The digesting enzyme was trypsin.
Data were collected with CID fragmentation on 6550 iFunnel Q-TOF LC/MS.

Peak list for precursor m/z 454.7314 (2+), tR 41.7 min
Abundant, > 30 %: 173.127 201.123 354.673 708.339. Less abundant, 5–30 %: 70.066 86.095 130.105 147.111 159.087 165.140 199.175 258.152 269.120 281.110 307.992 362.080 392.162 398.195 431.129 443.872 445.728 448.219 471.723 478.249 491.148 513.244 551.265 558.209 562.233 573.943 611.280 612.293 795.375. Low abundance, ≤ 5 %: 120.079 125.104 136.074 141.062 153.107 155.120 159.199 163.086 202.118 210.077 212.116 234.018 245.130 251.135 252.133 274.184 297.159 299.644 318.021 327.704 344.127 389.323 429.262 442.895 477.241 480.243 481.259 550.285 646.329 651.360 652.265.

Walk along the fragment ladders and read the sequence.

The precursor ion at m/z 454.7314 carries charge 2+, so its neutral mass is 907.448 Da.

y ladder from the C-terminus, baseline water + proton = 19.018:
y1 147.111: +128.093 = K
y 480.243: +333.132 = a gap that may be F + W, or M(+15.99) + W (this step gives no order)
y 611.280: +131.037 = M
y 708.339: +97.059 = P
y 795.375: +87.036 = S
Last y ion to MH+: 113.08 = L/I

From these steps alone: LSPM[333.132]K. Read L as L or I.

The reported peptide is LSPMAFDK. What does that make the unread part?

The gap of 333.132 is AFD, calculated 333.132.
The peptide's calculated mass is 907.447 Da.

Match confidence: fairly high
Matched peaks: y1 (147.11), y4 (480.24), y5 (611.28), y6 (708.34), y6²⁺ (354.67), y7 (795.38), y7²⁺ (398.20), b2 (201.12), a2 (173.13), prec-H2O²⁺ (445.73), int PMAFD (562.23), imm P (70.07), imm L/I (86.10), imm F (120.08)